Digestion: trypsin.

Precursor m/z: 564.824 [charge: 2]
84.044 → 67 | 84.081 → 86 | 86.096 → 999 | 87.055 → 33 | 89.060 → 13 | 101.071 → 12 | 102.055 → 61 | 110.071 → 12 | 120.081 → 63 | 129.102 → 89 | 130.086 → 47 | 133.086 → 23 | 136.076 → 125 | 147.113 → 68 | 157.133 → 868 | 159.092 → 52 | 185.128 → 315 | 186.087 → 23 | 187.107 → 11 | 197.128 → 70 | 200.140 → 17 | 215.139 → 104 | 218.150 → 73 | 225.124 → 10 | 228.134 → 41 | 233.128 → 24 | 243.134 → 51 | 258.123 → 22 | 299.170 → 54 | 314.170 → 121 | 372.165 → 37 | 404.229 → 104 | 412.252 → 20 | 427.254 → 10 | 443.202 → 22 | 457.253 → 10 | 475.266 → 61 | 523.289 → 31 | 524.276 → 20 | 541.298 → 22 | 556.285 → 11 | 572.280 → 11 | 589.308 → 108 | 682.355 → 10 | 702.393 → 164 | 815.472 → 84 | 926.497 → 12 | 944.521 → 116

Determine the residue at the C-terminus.
The residue is lysine (K).

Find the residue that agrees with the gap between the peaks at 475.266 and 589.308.
The separation is 114.042, consistent with asparagine (N) at residue mass 114.043.

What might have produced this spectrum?
AIEILNAWAK
Conf.: 0.99

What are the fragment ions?
86.096: imm(L/I) | 157.133: a2 | 185.128: b2 | 702.393: y6 | 314.170: b3 | 944.521: y8 | 589.308: y5 | 404.229: y3 | 215.139: IE-CO internal | 129.102: y1-H2O | 84.081: imm(K-NH3) | 815.472: y7 | 218.150: y2 | 147.113: y1 | 84.044: imm(E-H2O) | 102.055: imm(E) | 475.266: y4 | 299.170: LNA internal | 159.092: imm(W) | 243.134: IE internal | 130.086: y1-NH3 | 228.134: LN internal | 372.165: NAW internal | 87.055: imm(N) | 186.087: NA internal | 443.202: NAWA internal | 258.123: AW internal | 412.252: ILNA internal | 200.140: y2-H2O | 572.280: y5-NH3 | 427.254: b4 | 225.124: IE-H2O internal | 457.253: y4-H2O

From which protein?
Alginate lyase (B0X64_03130, A0A2A6YM26, Helicobacter pylori), residues 104 to 113 (other genes whose proteins hold it: 24).

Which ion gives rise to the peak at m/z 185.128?
The ion b2 gives the peak at m/z 185.128; it corresponds to the first 2 residues (AI), charge 1+.